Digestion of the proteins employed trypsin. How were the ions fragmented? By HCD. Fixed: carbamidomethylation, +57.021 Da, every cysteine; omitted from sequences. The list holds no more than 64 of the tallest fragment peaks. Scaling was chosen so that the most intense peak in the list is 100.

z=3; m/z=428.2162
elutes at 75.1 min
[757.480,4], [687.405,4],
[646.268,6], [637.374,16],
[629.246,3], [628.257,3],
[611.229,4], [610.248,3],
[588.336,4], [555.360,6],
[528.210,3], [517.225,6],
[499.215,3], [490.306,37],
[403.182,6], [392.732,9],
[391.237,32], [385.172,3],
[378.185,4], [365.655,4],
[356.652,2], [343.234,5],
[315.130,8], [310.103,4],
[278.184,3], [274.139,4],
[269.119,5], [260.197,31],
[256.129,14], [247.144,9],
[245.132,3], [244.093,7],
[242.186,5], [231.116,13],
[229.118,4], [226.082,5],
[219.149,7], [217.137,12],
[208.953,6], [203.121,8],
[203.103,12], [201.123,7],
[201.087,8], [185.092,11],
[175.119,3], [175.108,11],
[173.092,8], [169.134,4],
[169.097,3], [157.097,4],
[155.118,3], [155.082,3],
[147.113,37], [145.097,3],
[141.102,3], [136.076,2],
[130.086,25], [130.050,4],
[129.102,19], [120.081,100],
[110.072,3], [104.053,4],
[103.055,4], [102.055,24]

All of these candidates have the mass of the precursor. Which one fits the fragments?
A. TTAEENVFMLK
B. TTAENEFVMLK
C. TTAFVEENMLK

Best fit: B
b and y ions matched: 8 for A, 10 for B and 5 for C.

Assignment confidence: 99%
Peak labels: 102.06 (immonium E) | 104.05 (immonium M) | 120.08 (immonium F) | 129.10 (y1-H2O) | 130.09 (y1-NH3) | 145.10 (internal TA-CO) | 147.11 (y1) | 155.08 (internal TA-H2O) | 173.09 (internal TA) | 175.11 (a2) | 185.09 (b2-H2O) | 201.09 (internal AE) | 203.10 (b2) | 203.12 (internal VM-CO) | 217.14 (internal ML-CO) | 219.15 (internal FV-CO) | 226.08 (internal EN-H2O) | 231.12 (internal VM) | 242.19 (y2-H2O) | 244.09 (internal EN) | 245.13 (internal ML) | 247.14 (internal FV) | 256.13 (b3-H2O) | 260.20 (y2) | 274.14 (b3) | 315.13 (internal AEN) | 378.19 (internal FVM) | 385.17 (b4-H2O) | 391.24 (y3) | 403.18 (b4) | 490.31 (y4) | 499.22 (b5-H2O) | 517.23 (b5) | 628.26 (b6-H2O) | 629.25 (b6-NH3) | 637.37 (y5) | 646.27 (b6)